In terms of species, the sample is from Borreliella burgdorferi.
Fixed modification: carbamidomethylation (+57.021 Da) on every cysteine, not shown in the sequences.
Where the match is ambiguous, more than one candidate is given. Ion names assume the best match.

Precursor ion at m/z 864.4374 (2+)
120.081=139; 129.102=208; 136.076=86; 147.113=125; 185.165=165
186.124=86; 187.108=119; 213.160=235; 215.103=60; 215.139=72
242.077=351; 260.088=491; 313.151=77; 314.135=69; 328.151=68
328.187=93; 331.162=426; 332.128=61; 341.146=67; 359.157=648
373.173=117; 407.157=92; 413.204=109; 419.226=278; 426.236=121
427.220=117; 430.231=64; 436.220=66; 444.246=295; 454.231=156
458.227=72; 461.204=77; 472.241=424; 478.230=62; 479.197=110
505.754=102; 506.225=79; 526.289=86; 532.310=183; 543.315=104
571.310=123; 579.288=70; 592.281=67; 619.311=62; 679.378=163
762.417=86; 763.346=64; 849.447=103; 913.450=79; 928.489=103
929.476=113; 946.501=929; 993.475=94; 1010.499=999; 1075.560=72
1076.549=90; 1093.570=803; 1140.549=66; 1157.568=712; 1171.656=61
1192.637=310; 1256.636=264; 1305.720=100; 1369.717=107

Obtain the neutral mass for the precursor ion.
Computed: 1726.860 Da. Method: (m/z − 1.00728) × 2.

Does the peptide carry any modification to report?
Yes, it has oxidation on M10.

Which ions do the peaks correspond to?
147.113	y1
419.226	y4
532.310	y5
679.378	y6
913.450	y8
1010.499	y9
505.754	y9²⁺
1157.568	y10
579.288	y10²⁺
1256.636	y11
1369.717	y12
260.088	b3
359.157	b4
472.241	b5
571.310	b6
129.102	y1-H2O
762.417	y7-CH4SO
849.447	y8-CH4SO
946.501	y9-CH4SO
993.475	y9-NH3
1093.570	y10-CH4SO
1140.549	y10-NH3
1192.637	y11-CH4SO
1305.720	y12-CH4SO
242.077	b3-H2O
341.146	b4-H2O
454.231	b5-H2O
331.162	a4
444.246	a5
543.315	a6
185.165	internal VL-CO
187.108	internal DV-CO
213.160	internal VL
215.103	internal DV
328.187	internal DVL
332.128	internal PSM[Oxidation]
479.197	internal FPSM[Oxidation]
592.281	internal PSM[Oxidation]FL
120.081	imm(F)

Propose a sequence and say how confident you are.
{"GSDVLVFPSM[Oxidation]FLGNTK": 0.99}